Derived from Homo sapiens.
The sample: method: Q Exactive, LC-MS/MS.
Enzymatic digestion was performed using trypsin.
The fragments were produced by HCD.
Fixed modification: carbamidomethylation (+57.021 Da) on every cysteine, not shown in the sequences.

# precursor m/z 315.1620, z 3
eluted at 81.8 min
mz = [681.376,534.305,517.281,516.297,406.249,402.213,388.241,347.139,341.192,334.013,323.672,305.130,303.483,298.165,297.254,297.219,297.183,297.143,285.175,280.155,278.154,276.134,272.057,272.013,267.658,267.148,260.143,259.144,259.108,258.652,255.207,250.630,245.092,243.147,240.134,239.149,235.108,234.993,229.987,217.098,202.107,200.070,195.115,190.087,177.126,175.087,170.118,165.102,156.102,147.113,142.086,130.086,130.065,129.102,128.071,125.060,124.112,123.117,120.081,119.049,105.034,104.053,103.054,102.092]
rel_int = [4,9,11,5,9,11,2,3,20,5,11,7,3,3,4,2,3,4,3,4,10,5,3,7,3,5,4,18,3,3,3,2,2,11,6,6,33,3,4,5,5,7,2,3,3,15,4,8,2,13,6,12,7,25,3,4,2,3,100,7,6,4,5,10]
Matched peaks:
147.113  y1
278.154  y2
406.249  y3
534.305  y4
267.658  y4^2+
681.376  y5
341.192  y5^2+
129.102  y1-H2O
130.086  y1-NH3
260.143  y2-H2O
388.241  y3-H2O
195.115  y3-NH3^2+
516.297  y4-H2O
517.281  y4-NH3
259.144  y4-NH3^2+
245.092  b2-H2O
235.108  a2
276.134  int FQ
104.053  M immonium
120.081  F immonium
Best match: DFFQKMK (confidence 0.99)
Elemental formula: C44H66N10O11S
Intensity explained: 57%
Bond coverage: 5 of 6
Neutral mass: 942.464 Da
Residues the ladder does not order: D1-F2